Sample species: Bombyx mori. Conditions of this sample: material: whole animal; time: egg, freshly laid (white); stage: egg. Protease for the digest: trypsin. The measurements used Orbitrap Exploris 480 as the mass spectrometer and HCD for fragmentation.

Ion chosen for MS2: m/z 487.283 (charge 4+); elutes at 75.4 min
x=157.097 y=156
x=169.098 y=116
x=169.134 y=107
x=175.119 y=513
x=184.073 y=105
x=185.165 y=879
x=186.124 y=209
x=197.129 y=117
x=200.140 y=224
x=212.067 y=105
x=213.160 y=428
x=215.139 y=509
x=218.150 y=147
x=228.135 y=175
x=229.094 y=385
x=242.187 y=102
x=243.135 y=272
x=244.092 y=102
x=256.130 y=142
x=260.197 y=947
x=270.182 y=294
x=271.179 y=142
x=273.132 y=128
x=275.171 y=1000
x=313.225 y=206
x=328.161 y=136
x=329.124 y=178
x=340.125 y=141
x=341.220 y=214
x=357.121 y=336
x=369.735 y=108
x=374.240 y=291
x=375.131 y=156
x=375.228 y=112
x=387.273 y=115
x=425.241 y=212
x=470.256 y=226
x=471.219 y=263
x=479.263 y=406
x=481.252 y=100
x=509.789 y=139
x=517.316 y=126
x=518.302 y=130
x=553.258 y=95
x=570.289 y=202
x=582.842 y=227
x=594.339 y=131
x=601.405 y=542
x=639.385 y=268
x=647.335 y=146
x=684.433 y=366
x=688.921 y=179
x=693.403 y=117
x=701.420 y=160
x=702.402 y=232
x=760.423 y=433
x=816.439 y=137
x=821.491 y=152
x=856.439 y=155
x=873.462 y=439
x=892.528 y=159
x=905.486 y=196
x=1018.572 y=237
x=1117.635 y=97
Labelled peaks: 260.197 -> y2; 375.228 -> y3; 684.433 -> y6; 821.491 -> y7; 892.528 -> y8; 582.842 -> y10++; 639.385 -> y11++; 688.921 -> y12++; 243.135 -> b2; 471.219 -> b4; 570.289 -> b5; 242.187 -> y2-H2O; 553.258 -> b5-NH3; 215.139 -> a2; 328.161 -> int NNV; 425.241 -> int PVLD; 481.252 -> int SK[Carbamidomethyl]AH
Leading candidate: LENNVVLSK[Carbamidomethyl]AHPVLDLK [moderate, 75%]
Observed mass: 1945.103 Da